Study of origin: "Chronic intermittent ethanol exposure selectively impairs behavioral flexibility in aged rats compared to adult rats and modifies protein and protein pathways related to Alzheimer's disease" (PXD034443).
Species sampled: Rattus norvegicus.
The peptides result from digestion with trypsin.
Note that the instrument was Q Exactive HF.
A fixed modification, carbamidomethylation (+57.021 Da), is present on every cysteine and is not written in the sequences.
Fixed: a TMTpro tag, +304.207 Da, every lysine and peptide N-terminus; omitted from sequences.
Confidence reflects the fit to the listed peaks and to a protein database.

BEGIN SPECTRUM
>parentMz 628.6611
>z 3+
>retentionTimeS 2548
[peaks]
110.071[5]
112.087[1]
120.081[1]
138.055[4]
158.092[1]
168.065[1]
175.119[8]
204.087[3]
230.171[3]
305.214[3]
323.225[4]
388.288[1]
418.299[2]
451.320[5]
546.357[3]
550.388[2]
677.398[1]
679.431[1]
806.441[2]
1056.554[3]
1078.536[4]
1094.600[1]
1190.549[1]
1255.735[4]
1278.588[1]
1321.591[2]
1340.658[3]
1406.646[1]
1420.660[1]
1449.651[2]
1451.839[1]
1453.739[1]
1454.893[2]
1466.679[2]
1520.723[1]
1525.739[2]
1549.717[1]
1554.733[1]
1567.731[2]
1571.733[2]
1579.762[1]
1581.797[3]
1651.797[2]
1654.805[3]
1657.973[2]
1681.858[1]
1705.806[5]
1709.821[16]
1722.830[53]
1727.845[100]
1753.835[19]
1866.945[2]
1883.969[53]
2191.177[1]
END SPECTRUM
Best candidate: LQMEQQQQLQQR with a sodium ion in place of a proton (+21.982 Da); the site is not settled, 0.40
Fragment annotation: 175.119 [y1] | 1056.554 [y8] | 1466.679 [y11] | 418.299 [b1] | 546.357 [b2] | 677.398 [b3] | 1340.658 [b8] | 1453.739 [b9] | 1581.797 [b10] | 158.092 [y1-NH3] | 1190.549 [y9-NH3] | 1321.591 [y10-NH3] | 1449.651 [y11-NH3] | 1883.969 [prec] | 112.087 [immonium R-NH3] | 305.214 [tag ion]